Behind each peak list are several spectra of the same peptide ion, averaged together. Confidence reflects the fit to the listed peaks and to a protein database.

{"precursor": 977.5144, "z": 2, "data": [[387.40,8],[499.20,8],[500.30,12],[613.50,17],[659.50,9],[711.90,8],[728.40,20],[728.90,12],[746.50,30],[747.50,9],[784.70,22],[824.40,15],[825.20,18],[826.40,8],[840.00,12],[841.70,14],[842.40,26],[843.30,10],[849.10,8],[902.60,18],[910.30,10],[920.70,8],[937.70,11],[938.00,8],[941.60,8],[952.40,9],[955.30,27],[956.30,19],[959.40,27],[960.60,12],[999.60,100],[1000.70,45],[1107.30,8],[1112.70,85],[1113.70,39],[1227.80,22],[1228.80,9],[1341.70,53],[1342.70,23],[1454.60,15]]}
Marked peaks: 387.40 = b3 | 499.20 = y4 | 500.30 = b4 | 613.50 = b5 | 659.50 = y5 | 746.50 = y6 | 747.50 = y6 isotope | 784.70 = y14++ | 824.40 = b7-H2O | 842.40 = b7 | 843.30 = b7 isotope | 849.10 = y15++ | 902.60 = y8 | 955.30 = b8 | 956.30 = b8 isotope | 999.60 = y9 | 1000.70 = y9 isotope | 1112.70 = y10 | 1113.70 = y10 isotope | 1227.80 = y11 | 1228.80 = y11 isotope | 1341.70 = y12 | 1342.70 = y12 isotope | 1454.60 = y13
Match: AWELINDIPGVSC[Carbamidomethyl]VKPR
Confidence: high
Lower-ranked matches: nothing close
PTMs: carbamidomethylation on C13; Theoretical neutral mass: 1953.0142 Da; Backbone bonds with an ion: 11 of 16; Organism: Escherichia coli; Order not fixed by the main ion series: A1-W2, G10-V11, V14-R17

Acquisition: Taxon: Escherichia coli. Fragmentation was done with CID. The fragment scans are low resolution (about ±0.5 m/z).